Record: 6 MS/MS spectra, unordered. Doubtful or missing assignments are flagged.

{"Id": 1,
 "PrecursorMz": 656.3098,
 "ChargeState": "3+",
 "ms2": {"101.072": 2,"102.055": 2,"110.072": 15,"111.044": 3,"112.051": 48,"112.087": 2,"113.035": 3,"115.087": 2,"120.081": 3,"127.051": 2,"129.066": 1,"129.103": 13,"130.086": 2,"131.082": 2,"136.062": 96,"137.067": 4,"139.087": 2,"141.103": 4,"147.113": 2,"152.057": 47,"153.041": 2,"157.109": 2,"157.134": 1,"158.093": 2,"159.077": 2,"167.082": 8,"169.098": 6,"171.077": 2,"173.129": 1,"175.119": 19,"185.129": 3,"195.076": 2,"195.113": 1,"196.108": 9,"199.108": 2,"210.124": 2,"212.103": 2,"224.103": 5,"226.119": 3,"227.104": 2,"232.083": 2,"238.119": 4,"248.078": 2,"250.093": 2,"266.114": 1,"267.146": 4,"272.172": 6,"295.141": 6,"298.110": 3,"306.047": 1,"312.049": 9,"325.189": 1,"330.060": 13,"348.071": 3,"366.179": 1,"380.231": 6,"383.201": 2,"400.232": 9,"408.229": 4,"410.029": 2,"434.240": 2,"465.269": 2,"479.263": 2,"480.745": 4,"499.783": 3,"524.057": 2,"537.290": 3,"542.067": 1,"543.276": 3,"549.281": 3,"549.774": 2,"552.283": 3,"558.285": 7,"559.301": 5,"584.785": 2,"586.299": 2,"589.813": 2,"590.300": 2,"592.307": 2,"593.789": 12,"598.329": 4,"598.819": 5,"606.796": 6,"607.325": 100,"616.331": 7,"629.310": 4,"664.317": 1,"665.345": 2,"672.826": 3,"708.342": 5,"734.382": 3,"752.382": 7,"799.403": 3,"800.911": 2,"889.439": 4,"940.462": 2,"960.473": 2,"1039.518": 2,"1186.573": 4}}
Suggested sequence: TS[Phospho]PAIASAPEAHSQHPQR via the M+2 peak
Estimated probability: 90%
Runners-up: T[Phospho]SPAIASAPEAHSQHPQR via the M+2 peak (confidence 10%)
Localization is not certain.
Matched peaks, assuming the first: 101.072 -> imm. Q | 102.055 -> imm. E | 110.072 -> imm. H | 112.087 -> imm. R-NH3 | 157.109 -> y1-H2O+ | 158.093 -> y1-NH3+ | 171.077 -> b2-H3PO4+ | 175.119 -> y1+ | 383.201 -> y3-NH3+ | 400.232 -> y3+ | 480.745 -> y8++ | 537.290 -> y4+ | 558.285 -> b12-H3PO4++ | 584.785 -> y10-H2O++ | 593.789 -> y10++ | 629.310 -> y11++ | 664.317 -> y12-NH3++ | 665.345 -> y5+ | 672.826 -> y12++ | 708.342 -> y13++ | 752.382 -> y6+ | 889.439 -> y7+ | 960.473 -> y8+ | 1186.573 -> y10+

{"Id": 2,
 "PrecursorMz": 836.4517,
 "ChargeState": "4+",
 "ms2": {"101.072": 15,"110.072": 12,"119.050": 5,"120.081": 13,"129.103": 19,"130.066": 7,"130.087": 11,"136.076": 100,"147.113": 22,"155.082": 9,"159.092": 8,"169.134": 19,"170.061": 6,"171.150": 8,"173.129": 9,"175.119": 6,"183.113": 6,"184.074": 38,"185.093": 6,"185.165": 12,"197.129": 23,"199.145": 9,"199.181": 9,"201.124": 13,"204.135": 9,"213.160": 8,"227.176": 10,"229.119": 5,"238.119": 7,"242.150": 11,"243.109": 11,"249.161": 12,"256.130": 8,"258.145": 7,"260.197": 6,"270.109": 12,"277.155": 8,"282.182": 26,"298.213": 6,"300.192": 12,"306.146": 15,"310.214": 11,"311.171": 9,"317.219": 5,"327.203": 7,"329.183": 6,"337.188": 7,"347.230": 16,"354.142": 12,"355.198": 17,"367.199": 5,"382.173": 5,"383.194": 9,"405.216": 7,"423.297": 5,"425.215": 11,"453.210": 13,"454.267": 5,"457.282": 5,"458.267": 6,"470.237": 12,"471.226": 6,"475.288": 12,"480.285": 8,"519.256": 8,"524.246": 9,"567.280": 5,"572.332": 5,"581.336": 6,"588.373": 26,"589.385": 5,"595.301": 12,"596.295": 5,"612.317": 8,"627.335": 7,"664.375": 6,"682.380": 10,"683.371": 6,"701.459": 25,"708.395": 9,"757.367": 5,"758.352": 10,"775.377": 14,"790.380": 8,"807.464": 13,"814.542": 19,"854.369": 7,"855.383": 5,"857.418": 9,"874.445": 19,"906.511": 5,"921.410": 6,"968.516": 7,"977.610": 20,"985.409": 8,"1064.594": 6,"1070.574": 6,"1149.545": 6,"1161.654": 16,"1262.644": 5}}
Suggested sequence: AGAGNVAAYVPVILQSMHQGGNTQYLLLQSIK via the M+1 peak
Estimated probability: 80%
Runners-up: AGAGNVAAYVPVILQSMHQGGN[Deamidated]TQYLLLQSIK (confidence 5%); anything else (confidence 15%)
The extra dalton could be deamidation or an isotope peak.
Matched peaks, assuming the first: 101.072 -> a2+ | 110.072 -> imm. H | 129.103 -> y1-H2O+ | 130.087 -> y1-NH3+ | 136.076 -> imm. Y | 147.113 -> y1+ | 242.150 -> int. VAA | 243.109 -> int. AGN | 260.197 -> y2+ | 306.146 -> int. AAY | 310.214 -> int. PVI | 311.171 -> int. LQS-H2O | 329.183 -> int. LQS | 347.230 -> y3+ | 354.142 -> b5-NH3+ | 405.216 -> int. QYL | 423.297 -> int. PVIL | 453.210 -> b6-NH3+ | 457.282 -> y4-H2O+ | 458.267 -> y4-NH3+ | 470.237 -> b6+ | 475.288 -> y4+ | 524.246 -> b7-NH3+ | 588.373 -> y5+ | 612.317 -> b8+ | 701.459 -> y6+ | 757.367 -> b9-H2O+ | 758.352 -> b9-NH3+ | 775.377 -> b9+ | 814.542 -> y7+ | 857.418 -> b10-NH3+ | 874.445 -> b10+ | 977.610 -> y8+ | 1070.574 -> b12+

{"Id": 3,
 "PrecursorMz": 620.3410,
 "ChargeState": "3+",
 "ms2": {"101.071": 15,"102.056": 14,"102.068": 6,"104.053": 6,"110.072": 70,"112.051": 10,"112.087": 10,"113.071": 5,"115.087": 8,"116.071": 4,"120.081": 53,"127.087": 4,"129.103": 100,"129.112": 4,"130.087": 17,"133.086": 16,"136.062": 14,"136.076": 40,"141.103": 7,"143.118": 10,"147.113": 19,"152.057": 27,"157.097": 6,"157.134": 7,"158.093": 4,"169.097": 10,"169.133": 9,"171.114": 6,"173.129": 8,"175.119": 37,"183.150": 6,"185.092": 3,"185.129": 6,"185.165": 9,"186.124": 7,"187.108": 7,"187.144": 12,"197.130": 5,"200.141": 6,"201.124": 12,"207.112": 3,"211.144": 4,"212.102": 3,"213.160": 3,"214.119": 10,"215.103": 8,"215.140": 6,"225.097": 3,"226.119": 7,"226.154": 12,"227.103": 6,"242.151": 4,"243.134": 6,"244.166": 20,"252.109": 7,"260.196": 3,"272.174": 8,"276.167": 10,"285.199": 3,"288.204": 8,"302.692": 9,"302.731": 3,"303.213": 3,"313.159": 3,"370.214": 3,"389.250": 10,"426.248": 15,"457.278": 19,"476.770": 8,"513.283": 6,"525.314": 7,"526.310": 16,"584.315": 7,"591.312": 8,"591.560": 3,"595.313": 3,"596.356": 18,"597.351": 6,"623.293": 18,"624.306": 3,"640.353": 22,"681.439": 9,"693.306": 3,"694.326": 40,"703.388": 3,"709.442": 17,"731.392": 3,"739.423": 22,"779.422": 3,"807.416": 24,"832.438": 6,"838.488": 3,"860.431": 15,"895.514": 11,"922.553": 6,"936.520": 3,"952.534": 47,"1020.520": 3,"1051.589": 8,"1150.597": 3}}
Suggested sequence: RSS[Phospho]IVALVGGVVNHLTR via the M+1 peak
Estimated probability: 55%
Runners-up: RS[Phospho]SIVALVGGVVNHLTR via the M+1 peak (confidence 40%)
Localization is not certain.
Matched peaks, assuming the first: 110.072 -> imm. H | 112.087 -> imm. R-NH3 | 129.112 -> a1+ | 158.093 -> y1-NH3+ | 175.119 -> y1+ | 186.124 -> y3-H2O++ | 214.119 -> int. VGG | 276.167 -> y2+ | 313.159 -> b3-H3PO4+ | 370.214 -> y6++ | 389.250 -> y3+ | 426.248 -> b4-H3PO4+ | 476.770 -> y9++ | 525.314 -> b5-H3PO4+ | 526.310 -> y4+ | 596.356 -> b6-H3PO4+ | 623.293 -> b5+ | 640.353 -> y5+ | 694.326 -> b6+ | 709.442 -> b7-H3PO4+ | 739.423 -> y6+ | 779.422 -> a7+ | 807.416 -> b7+ | 838.488 -> y7+ | 895.514 -> y8+ | 922.553 -> b10-H3PO4+ | 952.534 -> y9+ | 1020.520 -> b10+ | 1051.589 -> y10+

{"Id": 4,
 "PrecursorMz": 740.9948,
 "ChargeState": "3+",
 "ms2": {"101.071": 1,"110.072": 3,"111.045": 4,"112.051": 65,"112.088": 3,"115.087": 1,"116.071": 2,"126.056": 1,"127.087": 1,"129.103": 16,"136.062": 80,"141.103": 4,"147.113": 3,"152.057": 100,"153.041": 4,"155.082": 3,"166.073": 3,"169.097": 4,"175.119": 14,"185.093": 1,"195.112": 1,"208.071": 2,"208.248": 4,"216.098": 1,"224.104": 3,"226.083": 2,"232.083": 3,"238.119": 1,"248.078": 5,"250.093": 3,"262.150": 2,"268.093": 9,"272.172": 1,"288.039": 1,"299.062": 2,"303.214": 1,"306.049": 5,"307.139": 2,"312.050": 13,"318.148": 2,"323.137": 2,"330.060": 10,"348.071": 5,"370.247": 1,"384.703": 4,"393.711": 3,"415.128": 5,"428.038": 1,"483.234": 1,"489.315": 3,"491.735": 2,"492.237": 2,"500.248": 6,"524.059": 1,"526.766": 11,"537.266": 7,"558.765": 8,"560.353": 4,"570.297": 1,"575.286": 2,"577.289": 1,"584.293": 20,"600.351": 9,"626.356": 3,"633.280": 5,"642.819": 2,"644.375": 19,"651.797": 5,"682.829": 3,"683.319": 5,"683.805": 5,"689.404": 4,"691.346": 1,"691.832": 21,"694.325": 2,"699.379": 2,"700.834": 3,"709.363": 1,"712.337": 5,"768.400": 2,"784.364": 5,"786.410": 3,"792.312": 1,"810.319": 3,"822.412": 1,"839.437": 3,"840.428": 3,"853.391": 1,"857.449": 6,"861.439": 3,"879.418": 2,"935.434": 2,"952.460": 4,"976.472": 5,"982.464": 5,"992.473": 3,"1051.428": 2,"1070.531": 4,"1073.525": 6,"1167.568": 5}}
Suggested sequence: KLQNTNSAPAS[Phospho]S[Phospho]GDEASVKR via the M+1 peak
Estimated probability: 90%
Matched peaks: 101.071 -> imm. Q | 112.088 -> imm. R-NH3 | 175.119 -> y1+ | 303.214 -> y2+ | 370.247 -> b3+ | 384.703 -> b7-H2O++ | 393.711 -> b7++ | 489.315 -> y4+ | 560.353 -> y5+ | 633.280 -> y12-H3PO4++ | 699.379 -> b6+ | 768.400 -> b7-H2O+ | 786.410 -> b7+ | 839.437 -> b8-H2O+ | 840.428 -> b8-NH3+ | 857.449 -> b8+ | 861.439 -> y8+

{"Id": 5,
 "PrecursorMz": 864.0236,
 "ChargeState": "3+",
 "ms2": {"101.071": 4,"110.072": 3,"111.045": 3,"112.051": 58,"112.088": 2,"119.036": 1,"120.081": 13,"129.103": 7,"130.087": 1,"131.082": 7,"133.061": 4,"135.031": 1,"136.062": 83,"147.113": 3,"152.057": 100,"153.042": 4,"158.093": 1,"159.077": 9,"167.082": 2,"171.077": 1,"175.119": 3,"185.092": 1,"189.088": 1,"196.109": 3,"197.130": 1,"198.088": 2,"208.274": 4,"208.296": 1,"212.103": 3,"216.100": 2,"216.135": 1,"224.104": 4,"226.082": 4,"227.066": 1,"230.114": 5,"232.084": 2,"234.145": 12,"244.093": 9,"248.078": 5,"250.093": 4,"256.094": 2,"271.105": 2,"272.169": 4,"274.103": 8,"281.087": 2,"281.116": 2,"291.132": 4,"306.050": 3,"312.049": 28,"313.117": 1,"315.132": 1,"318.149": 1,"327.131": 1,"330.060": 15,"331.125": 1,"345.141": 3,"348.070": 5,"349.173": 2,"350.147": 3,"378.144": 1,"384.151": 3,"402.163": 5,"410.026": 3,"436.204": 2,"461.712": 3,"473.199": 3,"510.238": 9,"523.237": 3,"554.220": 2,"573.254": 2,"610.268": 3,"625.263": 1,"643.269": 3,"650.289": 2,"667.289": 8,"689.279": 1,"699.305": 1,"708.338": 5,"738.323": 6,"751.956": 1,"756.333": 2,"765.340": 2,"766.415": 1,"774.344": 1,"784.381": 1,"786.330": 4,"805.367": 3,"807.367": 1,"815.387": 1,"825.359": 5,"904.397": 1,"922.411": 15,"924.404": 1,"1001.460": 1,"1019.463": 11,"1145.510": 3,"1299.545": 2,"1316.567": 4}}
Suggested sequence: SADQSTAGDTQIGNGS[Phospho]PPSAGSSSDSK via the M+1 peak
Estimated probability: 90%
Matched peaks: 101.071 -> imm. Q | 129.103 -> y1-H2O+ | 130.087 -> y1-NH3+ | 131.082 -> a2+ | 147.113 -> y1+ | 159.077 -> b2+ | 198.088 -> int. SAG-H2O | 212.103 -> int. TAG-H2O | 216.100 -> int. SAG | 216.135 -> y2-H2O+ | 230.114 -> int. TAG | 234.145 -> y2+ | 244.093 -> int. AGD | 256.094 -> b3-H2O+ | 274.103 -> b3+ | 313.117 -> int. DQS-H2O | 315.132 -> int. ADQ | 327.131 -> int. DTQ-H2O | 331.125 -> int. DQS | 345.141 -> int. DTQ | 349.173 -> y3+ | 384.151 -> b4-H2O+ | 402.163 -> b4+ | 436.204 -> y4+ | 461.712 -> y10++ | 510.238 -> y11++ | 523.237 -> y5+ | 573.254 -> y13-H3PO4++ | 610.268 -> y6+ | 643.269 -> b7-H2O+ | 667.289 -> y7+ | 738.323 -> y8+ | 825.359 -> y9+ | 904.397 -> y10-H2O+ | 922.411 -> y10+ | 1001.460 -> y11-H2O+ | 1019.463 -> y11+ | 1145.510 -> y13-H3PO4+ | 1316.567 -> y15-H3PO4+

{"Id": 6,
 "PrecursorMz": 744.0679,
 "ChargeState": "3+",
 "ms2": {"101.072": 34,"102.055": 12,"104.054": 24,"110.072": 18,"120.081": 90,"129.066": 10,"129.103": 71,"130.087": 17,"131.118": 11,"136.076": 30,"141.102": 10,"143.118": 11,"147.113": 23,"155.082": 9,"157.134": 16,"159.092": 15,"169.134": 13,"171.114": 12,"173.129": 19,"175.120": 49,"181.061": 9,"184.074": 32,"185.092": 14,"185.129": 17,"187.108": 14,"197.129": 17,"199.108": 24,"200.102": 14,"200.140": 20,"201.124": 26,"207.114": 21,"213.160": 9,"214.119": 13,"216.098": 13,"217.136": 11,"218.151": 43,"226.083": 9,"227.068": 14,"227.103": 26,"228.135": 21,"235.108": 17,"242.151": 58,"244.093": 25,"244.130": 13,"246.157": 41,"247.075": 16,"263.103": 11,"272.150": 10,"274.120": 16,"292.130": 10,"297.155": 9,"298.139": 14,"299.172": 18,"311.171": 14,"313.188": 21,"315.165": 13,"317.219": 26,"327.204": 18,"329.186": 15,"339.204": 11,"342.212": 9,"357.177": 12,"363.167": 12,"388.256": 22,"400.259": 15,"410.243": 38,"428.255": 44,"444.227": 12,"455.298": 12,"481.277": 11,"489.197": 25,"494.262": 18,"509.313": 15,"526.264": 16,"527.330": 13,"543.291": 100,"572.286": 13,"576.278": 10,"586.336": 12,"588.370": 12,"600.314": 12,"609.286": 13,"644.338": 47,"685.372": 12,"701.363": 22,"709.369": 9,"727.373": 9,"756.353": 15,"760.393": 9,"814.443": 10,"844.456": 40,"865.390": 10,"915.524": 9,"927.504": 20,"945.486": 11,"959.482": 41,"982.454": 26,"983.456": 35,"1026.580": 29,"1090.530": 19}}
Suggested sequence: AGLAQMLKGGVIMDVTTPAEAR via the M+1 peak
Estimated probability: 99%
Matched peaks: 101.072 -> a2+ | 102.055 -> imm. E | 104.054 -> imm. M | 129.066 -> b2+ | 175.120 -> y1+ | 214.119 -> int. GGV | 242.151 -> b3+ | 246.157 -> y2+ | 272.150 -> y5++ | 298.139 -> int. PAE | 313.188 -> b4+ | 327.204 -> int. GGVI | 342.212 -> int. KGGV | 444.227 -> int. LAQM | 526.264 -> y5-NH3+ | 543.291 -> y5+ | 572.286 -> b6+ | 644.338 -> y6+ | 685.372 -> b7+ | 727.373 -> y7-H2O+ | 844.456 -> y8+ | 927.504 -> b10+ | 959.482 -> y9+ | 1026.580 -> b11+ | 1090.530 -> y10+

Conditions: The sample analysed here came from Neurospora crassa. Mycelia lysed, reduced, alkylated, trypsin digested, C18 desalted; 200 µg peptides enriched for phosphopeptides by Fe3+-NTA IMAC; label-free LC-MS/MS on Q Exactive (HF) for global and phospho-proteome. Cleaved with trypsin.